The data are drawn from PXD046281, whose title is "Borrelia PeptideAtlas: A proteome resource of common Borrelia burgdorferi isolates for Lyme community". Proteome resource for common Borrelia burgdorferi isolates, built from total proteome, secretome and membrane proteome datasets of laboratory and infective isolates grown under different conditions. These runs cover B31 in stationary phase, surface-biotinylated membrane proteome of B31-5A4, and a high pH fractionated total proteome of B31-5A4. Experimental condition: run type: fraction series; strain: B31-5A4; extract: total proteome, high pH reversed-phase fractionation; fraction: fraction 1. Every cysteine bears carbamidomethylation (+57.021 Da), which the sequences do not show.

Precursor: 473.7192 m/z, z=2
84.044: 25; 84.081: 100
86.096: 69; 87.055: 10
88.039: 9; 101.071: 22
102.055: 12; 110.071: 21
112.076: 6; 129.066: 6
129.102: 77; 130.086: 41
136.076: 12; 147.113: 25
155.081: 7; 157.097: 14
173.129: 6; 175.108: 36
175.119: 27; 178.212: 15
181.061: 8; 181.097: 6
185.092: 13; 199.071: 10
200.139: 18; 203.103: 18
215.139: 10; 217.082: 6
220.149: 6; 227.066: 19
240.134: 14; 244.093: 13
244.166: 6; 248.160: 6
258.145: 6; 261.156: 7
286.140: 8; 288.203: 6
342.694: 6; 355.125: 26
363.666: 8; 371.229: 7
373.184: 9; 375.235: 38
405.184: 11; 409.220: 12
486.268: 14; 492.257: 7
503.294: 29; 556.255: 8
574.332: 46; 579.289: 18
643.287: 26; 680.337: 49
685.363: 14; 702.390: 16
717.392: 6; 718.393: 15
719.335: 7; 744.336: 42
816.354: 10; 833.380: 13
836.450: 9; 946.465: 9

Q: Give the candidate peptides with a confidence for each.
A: TTTSM[Oxidation]SFR, high

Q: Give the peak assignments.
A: 175.119 -> y(1) | 409.220 -> y(3) | 556.255 -> y(4) | 643.287 -> y(5) | 744.336 -> y(6) | 203.103 -> b(2) | 492.257 -> y(4)-CH4SO | 579.289 -> y(5)-CH4SO | 680.337 -> y(6)-CH4SO | 363.666 -> y(6)-H2O 2+ | 185.092 -> b(2)-H2O | 286.140 -> b(3)-H2O | 175.108 -> a(2)

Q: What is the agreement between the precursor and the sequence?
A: Calculated m/z 473.7186 implies an error of +1.3 ppm.

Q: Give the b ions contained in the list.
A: b2.